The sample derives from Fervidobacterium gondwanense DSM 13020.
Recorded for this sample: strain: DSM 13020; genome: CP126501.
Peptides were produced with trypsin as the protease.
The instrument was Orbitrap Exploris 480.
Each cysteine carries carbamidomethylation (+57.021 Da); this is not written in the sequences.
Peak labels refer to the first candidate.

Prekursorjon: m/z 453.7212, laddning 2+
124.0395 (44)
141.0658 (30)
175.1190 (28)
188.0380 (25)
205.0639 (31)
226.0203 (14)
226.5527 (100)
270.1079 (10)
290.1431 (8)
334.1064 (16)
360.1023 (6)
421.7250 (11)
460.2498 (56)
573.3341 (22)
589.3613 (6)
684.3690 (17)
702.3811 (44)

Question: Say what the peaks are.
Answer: 175.12: y1 | 290.14: y2 | 460.25: y4 | 573.33: y5 | 702.38: y6 | 205.06: b2 | 334.11: b3 | 684.37: y6-H2O | 141.07: b2-CH4SO | 270.11: b3-CH4SO | 421.73: precursor-CH4SO²⁺

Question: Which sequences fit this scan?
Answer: GM(+15.99)EIGIDR, probability 99%

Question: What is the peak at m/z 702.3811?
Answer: The ion observed at m/z 702.3811 is y6. It represents the last 6 residues (EIGIDR), charge 1+.